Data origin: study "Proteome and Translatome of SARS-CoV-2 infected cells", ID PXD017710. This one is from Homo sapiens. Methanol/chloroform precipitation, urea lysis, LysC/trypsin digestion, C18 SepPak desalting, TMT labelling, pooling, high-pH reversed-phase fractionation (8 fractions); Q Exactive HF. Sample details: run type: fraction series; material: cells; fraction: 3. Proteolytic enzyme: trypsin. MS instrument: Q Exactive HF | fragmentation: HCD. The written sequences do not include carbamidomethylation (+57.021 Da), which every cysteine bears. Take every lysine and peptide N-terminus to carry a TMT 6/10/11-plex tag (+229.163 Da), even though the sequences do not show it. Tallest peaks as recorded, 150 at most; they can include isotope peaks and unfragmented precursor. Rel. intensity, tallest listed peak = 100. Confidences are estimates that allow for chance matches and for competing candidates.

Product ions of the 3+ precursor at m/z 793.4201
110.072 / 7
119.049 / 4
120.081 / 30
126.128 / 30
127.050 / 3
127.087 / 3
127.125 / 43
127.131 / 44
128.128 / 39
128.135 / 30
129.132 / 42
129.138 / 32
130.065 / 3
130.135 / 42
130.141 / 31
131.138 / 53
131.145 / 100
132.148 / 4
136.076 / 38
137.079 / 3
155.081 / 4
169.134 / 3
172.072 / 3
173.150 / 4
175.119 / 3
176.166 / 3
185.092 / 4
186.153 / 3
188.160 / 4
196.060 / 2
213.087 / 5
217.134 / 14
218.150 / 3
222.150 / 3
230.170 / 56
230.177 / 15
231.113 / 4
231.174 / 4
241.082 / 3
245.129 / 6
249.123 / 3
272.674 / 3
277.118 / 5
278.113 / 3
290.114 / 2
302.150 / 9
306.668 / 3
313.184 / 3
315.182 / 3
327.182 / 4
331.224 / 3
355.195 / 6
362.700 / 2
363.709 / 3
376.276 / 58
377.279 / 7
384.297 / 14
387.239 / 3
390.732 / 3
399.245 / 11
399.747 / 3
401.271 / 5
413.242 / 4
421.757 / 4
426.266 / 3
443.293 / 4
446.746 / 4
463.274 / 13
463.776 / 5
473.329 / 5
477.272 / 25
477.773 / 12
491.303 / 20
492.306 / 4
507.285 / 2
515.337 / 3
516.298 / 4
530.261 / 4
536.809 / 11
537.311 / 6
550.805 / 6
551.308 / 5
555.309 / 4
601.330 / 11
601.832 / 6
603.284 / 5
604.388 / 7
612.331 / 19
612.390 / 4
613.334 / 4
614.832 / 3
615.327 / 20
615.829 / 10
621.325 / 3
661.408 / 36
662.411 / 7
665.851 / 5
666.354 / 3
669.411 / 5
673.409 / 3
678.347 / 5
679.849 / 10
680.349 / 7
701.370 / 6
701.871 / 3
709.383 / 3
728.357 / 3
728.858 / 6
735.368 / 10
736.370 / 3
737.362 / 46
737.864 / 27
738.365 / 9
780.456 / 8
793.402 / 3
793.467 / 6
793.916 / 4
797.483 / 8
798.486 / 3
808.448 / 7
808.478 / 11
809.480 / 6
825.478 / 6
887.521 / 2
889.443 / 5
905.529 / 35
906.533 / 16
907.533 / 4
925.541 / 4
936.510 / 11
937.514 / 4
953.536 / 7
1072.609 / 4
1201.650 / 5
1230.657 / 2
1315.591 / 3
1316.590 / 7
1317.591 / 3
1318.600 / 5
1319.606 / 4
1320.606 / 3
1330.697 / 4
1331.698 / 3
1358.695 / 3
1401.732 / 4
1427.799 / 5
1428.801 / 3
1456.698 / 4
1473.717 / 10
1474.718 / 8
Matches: {"GREGPVQFEEDPFGLDK": 0.99}
PTMs: only the fixed ones
Formula: C101[13C]8H166N24[15N]2O33
Monoisotopic mass: 2377.2320 Da
Share of listed intensity explained: 76%
Bonds covered: 14 of 16
Source protein: SNW domain-containing protein 1 (SNW1, Q13573)
Location: 487-503
Precursor neutral mass: 2377.238 Da
Annotated peaks:
120.081: imm. F
126.128: reporter ion
127.087: int(GP-CO)
127.125: reporter ion
127.131: reporter ion
128.128: reporter ion
128.135: reporter ion
129.132: reporter ion
129.138: reporter ion
130.135: reporter ion
130.141: reporter ion
131.138: reporter ion
131.145: reporter ion
132.148: reporter ion+i
155.081: int(GP)
185.092: int(DP-CO)
213.087: int(DP)
217.134: int(PF-CO)
222.150: b2^2
230.170: cleaved tag
231.174: cleaved tag+i
245.129: int(PF)
249.123: int(FE-CO)
277.118: int(FE)
302.150: int(PFG)
306.668: b4-NH3^2
315.182: b4^2
355.195: b5-NH3^2
363.709: b5^2
376.276: y1
377.279: y1+i
413.242: b6^2
426.266: b2-NH3
443.293: b2
477.272: b7^2
477.773: b7^2+i
491.303: y2
492.306: y2+i
530.261: int(PFGLD)
550.805: b8^2
551.308: b8^2+i
555.309: b3-NH3
604.388: y3
612.331: b4-NH3
613.334: b4-NH3+i
615.327: b9^2
615.829: b9^2+i
661.408: y4
662.411: y4+i
679.849: b10^2
680.349: b10^2+i
709.383: b5-NH3
728.357: b11-H2O^2
737.362: b11^2
737.864: b11^2+i
738.365: b11^2+2i
797.483: a6
798.486: a6+i
808.448: b6-NH3
808.478: y5
809.480: y5+i
825.478: b6
887.521: y6-H2O
905.529: y6
906.533: y6+i
907.533: y6+2i
925.541: a7
936.510: b7-NH3
937.514: b7-NH3+i
953.536: b7
1330.697: a10
1331.698: a10+i
1358.695: b10
1456.698: b11-NH3
1473.717: b11
1474.718: b11+i